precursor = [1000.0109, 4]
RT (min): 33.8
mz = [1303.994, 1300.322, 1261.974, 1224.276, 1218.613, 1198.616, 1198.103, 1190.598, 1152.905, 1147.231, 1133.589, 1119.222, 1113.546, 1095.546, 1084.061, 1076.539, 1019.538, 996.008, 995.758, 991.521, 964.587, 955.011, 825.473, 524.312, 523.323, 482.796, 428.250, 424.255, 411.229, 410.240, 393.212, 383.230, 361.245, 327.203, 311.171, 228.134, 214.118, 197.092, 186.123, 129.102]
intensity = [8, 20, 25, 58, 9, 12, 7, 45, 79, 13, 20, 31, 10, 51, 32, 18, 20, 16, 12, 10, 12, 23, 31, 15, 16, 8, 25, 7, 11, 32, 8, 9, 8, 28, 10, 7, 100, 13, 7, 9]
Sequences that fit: {"VNLTITAGPERDTSFEVEEGSDFRIPGDAKQIYTLK": 0.90}
Calculated mass: 3996.0116 Da; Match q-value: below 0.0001; Protein's organism: Akkermansia muciniphila; Measured neutral mass: 3996.014 Da; Order not fixed by the main ion series: V1-N2, P9-F15, G20-D22, F23-D28, A29-K30, Q31-I32, T34-K36
Fragment matches: y1-H2O (129.10), a2 (186.12), b2-NH3 (197.09), b2 (214.12), int NL (228.13), b3 (327.20), y3 (361.25), y6(2+) (383.23), b4-H2O (410.24), b4-NH3 (411.23), b4 (428.25), y8(2+) (482.80), b5-H2O (523.32), y4 (524.31), y14(2+) (825.47), y17(2+) (955.01), y8 (964.59), p-NH3(4+) (995.76), p-NH3(4+) 13C (996.01), y18(2+) (1019.54), y28(3+) (1076.54), y19(2+) (1084.06), y29(3+) (1095.55), y30(3+) (1119.22), y20(2+) (1133.59), y31(3+) (1152.91), y32(3+) (1190.60), y21(2+) (1198.10), y33(3+) (1224.28), y34(3+) (1261.97)

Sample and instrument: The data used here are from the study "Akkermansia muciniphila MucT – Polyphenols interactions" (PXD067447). Material from Akkermansia muciniphila ATCC BAA-835 was analysed. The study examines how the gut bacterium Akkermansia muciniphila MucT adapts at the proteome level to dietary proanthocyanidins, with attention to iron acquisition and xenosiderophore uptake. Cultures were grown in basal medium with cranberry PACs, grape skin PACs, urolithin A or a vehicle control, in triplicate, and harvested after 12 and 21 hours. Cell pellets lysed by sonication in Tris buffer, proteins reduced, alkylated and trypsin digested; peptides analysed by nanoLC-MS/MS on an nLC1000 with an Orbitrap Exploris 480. Recorded for this sample: strain: MucT (ATCC BAA-835); material: cells; medium: basal medium; treatment: vehicle control; time: 21 h. Proteins were digested with trypsin. Which instrument and fragmentation? Orbitrap Exploris 480 and HCD.